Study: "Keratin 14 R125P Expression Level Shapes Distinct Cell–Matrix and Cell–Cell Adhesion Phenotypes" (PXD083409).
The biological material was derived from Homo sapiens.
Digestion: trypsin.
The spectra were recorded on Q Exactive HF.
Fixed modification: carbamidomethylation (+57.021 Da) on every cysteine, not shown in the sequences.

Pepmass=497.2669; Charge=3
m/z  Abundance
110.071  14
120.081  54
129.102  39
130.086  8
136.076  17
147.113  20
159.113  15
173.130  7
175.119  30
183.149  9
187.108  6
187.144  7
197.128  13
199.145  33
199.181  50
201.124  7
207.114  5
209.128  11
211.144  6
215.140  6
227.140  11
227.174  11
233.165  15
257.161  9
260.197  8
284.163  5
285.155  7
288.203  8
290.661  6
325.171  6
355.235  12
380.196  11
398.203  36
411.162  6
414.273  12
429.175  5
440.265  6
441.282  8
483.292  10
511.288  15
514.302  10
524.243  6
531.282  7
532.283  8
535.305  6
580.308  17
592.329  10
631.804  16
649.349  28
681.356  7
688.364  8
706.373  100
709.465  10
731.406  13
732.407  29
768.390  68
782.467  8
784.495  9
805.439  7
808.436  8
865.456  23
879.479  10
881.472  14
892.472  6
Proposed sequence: (+42.01)-AIGGGLSSVGGGSSTIK
Confidence: 0.85
Close rivals: none
Mods: acetylation on the N-terminus; Chemical formula: C62H108N18O24; Intensity explained: 40%; Cleavages seen: 12 of 16; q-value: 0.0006; Order not fixed by the main ion series: A1-I2, S13-T15
Matched peaks:
147.11  y1 +K
260.20  y2 +I
535.31  y5 +SST
592.33  y6 +G
649.35  y7 +G
706.37  y8 +G
805.44  y9 +V
892.47  y10 +S
227.14  b2 +(+42.01)-AI
284.16  b3 +G
398.20  b5 +GG
511.29  b6 +L
129.10  y1-H2O
130.09  y1-NH3
688.36  y8-H2O
209.13  b2-H2O
380.20  b5-H2O
580.31  b7-H2O
199.15  a2
483.29  a6
285.16  int. IGGG